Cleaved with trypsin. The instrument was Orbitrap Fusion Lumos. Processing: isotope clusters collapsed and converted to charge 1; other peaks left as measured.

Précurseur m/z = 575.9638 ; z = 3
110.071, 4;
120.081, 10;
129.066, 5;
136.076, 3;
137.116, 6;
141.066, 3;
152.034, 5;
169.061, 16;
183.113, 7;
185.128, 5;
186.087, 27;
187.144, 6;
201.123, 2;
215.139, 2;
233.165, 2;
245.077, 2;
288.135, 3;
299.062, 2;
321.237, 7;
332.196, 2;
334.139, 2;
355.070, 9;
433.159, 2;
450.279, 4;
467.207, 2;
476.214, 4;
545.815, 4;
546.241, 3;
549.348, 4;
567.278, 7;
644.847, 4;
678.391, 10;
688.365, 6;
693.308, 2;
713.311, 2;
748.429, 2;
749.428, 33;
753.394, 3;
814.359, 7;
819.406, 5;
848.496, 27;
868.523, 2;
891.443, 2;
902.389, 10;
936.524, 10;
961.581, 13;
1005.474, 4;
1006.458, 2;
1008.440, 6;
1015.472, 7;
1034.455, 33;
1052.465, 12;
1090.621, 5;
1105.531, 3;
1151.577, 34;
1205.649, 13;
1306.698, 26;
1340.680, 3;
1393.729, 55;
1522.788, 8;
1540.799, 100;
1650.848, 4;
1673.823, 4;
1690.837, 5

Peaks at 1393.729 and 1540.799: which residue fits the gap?
The separation is 147.070, consistent with phenylalanine (F) at residue mass 147.068.

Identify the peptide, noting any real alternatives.
GQFSTDELVAEVEK[Label:13C(6)15N(2)]R[Label:13C(6)15N(4)] (near certain)

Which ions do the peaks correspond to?
185.13 y1 +R[Label:13C(6)15N(4)]; 321.24 y2 +K[Label:13C(6)15N(2)]; 450.28 y3 +E; 549.35 y4 +V; 678.39 y5 +E; 749.43 y6 +A; 848.50 y7 +V; 961.58 y8 +L; 1090.62 y9 +E; 545.82 y9²⁺; 1205.65 y10 +D; 1306.70 y11 +T; 1393.73 y12 +S; 1540.80 y13 +F; 186.09 b2 +GQ; 644.85 y11-H2O²⁺; 688.37 y12-H2O²⁺; 1522.79 y13-H2O; 1650.85 y14-H2O; 169.06 b2-NH3; 245.08 internal DE; 433.16 internal STDE; 120.08 Imm-F

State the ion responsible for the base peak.
The signal at m/z 1540.799 is annotated y13: the last 13 residues (FSTDELVAEVEKR), charge 1+.